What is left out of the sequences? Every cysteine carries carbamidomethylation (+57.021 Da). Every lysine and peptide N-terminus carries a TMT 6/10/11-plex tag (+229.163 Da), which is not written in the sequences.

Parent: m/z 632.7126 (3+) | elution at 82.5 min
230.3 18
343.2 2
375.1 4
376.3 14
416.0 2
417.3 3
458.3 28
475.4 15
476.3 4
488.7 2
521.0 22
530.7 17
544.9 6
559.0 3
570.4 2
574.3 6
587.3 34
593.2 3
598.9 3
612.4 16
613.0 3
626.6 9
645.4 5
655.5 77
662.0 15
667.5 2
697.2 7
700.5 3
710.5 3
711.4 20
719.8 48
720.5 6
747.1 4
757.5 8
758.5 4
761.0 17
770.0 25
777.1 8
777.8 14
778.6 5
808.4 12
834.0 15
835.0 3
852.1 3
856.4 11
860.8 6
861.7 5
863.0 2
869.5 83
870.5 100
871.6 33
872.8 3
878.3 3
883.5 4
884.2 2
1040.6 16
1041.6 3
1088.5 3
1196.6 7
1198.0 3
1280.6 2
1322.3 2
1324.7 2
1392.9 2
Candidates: no reliable match
Precursor neutral mass: 1895.116 Da

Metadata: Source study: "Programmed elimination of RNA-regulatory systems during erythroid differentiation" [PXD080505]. The study's record names Homo sapiens and Mus musculus. Conditions of this sample: material: sorted blood reticulocytes; method: TMT multiplexed, SPS-MS3 with FAIMS; fraction: BPRP fraction 02. Cleaved with trypsin. Fragmentation type: CID. Fragment m/z values are accurate only to about 0.5.